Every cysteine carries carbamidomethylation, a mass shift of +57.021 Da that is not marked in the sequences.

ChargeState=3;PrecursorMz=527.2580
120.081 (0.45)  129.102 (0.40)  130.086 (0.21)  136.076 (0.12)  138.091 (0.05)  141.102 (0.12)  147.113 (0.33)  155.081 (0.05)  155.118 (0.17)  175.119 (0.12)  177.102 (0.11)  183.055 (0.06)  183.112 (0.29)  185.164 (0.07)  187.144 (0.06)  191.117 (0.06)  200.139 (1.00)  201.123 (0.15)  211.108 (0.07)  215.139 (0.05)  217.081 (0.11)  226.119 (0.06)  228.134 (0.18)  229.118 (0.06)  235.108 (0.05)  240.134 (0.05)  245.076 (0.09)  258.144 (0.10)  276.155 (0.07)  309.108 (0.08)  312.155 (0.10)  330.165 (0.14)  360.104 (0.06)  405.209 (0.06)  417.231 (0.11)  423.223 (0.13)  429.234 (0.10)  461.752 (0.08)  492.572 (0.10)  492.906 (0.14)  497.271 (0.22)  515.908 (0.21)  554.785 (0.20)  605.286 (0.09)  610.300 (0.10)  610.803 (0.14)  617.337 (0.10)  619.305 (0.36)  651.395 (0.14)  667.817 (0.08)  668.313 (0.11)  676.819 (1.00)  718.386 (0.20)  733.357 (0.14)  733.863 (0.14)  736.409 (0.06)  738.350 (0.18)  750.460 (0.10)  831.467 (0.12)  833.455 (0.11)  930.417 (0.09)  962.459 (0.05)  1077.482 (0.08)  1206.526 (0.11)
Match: NLDEDALRTEFEK (confident)
Modifications: none
Chemical formula: C67H106N18O26
Calculated monoisotopic mass: 1578.7526 Da
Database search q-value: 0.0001
Order not fixed by the main ion series: R8-E10
Peak annotations:
m/z 147.11: y1+
m/z 276.16: y2+
m/z 423.22: y3+
m/z 405.21: y6++
m/z 461.75: y7++
m/z 497.27: y8++
m/z 554.79: y9++
m/z 619.31: y10++
m/z 676.82: y11++
m/z 733.36: y12++
m/z 228.13: b2+
m/z 129.10: y1-H2O+
m/z 130.09: y1-NH3+
m/z 258.14: y2-H2O+
m/z 610.30: y10-H2O++
m/z 667.82: y11-H2O++
m/z 211.11: b2-NH3+
m/z 200.14: a2+
m/z 201.12: internal LD-CO
m/z 217.08: internal DE-CO
m/z 229.12: internal LD
m/z 245.08: internal DE
m/z 360.10: internal DED
m/z 120.08: imm F
m/z 610.80: y10-H2O++ M+1
m/z 668.31: y11-H2O++ M+1
m/z 733.86: y12++ M+1

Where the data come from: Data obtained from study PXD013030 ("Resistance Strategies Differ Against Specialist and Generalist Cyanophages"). The protein sample was treated with trypsin for digestion. Instrument and fragmentation method: Q Exactive, HCD.